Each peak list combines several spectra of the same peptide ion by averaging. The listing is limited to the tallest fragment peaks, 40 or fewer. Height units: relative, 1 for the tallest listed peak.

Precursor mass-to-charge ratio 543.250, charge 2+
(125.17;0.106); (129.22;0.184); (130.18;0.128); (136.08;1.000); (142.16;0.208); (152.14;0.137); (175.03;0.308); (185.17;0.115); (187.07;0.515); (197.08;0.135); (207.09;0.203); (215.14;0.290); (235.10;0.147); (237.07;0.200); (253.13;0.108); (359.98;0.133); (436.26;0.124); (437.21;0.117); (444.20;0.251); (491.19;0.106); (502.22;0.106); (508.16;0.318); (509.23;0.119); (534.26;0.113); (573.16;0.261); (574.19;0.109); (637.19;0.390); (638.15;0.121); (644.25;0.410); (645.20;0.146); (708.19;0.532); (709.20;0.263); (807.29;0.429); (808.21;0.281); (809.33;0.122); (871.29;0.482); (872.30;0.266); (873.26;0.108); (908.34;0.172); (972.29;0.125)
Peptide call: LTYAEAM[Oxidation]DR
Confidence: almost certain
Chemical formula: C45H72N12O17S; Intensity explained: 54%
Annotated peaks: 136.08: Imm-Y | 175.03: y1 | 187.07: a2 | 197.08: b2-H2O | 215.14: b2 | 436.26: y7++ | 508.16: y4 | 509.23: y4 isotope | 534.26: parent-H2O++ | 637.19: y5 | 638.15: y5 isotope | 708.19: y6 | 709.20: y6 isotope | 871.29: y7 | 872.30: y7 isotope | 972.29: y8

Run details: The biological material was derived from Zea mays. Ion dissociation was performed by HCD. Fragments were measured at unit resolution, so match them within 0.5 m/z.